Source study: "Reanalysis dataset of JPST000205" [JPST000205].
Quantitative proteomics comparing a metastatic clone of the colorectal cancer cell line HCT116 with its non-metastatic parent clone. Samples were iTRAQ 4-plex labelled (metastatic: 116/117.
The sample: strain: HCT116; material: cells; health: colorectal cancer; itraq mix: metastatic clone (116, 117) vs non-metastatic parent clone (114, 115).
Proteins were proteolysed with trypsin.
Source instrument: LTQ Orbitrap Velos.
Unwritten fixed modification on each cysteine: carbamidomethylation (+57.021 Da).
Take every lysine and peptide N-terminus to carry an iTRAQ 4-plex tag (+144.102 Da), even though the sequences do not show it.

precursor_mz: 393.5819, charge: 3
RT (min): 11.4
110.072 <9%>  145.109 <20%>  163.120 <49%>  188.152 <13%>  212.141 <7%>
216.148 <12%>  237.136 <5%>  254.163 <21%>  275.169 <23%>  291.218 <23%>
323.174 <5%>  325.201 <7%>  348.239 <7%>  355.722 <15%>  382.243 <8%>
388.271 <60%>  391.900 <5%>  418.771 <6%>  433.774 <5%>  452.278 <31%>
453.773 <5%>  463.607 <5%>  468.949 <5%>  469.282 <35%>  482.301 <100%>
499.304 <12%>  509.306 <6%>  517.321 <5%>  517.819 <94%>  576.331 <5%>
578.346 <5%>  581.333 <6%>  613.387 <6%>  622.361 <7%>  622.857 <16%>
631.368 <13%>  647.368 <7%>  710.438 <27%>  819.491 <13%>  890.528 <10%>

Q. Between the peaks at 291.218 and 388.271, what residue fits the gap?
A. Observed 97.053, residue mass 97.053, matched to proline (P).

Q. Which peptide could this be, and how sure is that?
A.
1) APRPPQPK, near certain, 99%

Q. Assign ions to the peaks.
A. 188.152: a1, 216.148: b1, 254.163: internal PR, 275.169: b4-NH3++, 291.218: y1, 323.174: internal PPQ, 355.722: y5++, 388.271: y2, 433.774: y6++, 452.278: b3-NH3, 482.301: y7++, 499.304: y3-NH3, 576.331: internal PRPPQ, 613.387: y4, 710.438: y5

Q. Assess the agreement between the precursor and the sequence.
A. The error is +5.4 ppm, given a calculated m/z of 393.5798.

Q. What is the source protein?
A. Bromodomain-containing protein 2 (BRD2, P25440), residues 578 to 585.

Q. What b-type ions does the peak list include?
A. b1.

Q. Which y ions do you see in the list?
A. y1, y2, y4, y5, y6 and y7.